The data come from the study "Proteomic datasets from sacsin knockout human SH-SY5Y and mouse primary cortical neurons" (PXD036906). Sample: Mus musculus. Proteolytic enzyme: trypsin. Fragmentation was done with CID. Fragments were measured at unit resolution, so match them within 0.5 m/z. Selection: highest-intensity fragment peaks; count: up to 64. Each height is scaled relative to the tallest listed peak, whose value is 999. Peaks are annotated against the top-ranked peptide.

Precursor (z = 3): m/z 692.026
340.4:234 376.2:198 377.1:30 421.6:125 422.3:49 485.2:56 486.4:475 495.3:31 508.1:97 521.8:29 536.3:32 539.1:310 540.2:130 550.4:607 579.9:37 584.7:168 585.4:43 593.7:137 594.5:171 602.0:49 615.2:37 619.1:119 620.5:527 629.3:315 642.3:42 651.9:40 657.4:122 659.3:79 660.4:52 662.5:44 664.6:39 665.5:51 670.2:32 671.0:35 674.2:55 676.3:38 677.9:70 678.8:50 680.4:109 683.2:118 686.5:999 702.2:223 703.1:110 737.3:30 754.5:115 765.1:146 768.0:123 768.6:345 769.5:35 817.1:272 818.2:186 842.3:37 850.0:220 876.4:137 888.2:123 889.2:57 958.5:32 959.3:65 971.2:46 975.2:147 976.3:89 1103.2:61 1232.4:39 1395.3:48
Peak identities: 686.5 [b10^2+]; 550.4 [b7^2+]; 620.5 [b9-H2O^2+ or b9-NH3^2+]; 486.4 [b6^2+]; 768.6 [b11^2+]; 629.3 [b9^2+]; 539.1 [y2]; 817.1 [y4]; 340.4 [b4^2+]; 702.2 [y3]; 850.0 [b12^2+]; 376.2 [y1]; 818.2 [y4 isotope]; 584.7 [b8-H2O^2+]; 975.2 [y6]; 593.7 [b8^2+]; 540.2 [y2 isotope]; 421.6 [b5^2+]; 888.2 [y5]; 703.1 [y3 isotope]; 976.3 [y6 isotope]; 1103.2 [y7]; 889.2 [y5 isotope]; 485.2 [b3]; 1395.3 [y9]; 971.2 [b6]; 1232.4 [y8]; 842.3 [b5]; 377.1 [y1 isotope]
Peptide: (tmt)-AIAH(cam)YEQSADYYK(tmt)
Conf.: very likely, 90%
Close rivals: none
Modified residues: a TMT 6/10/11-plex tag on the N-terminus, carbamidomethylation on H4 and a TMT 6/10/11-plex tag on K13 | Matched intensity: 73% | Cleavages seen: 10 of 12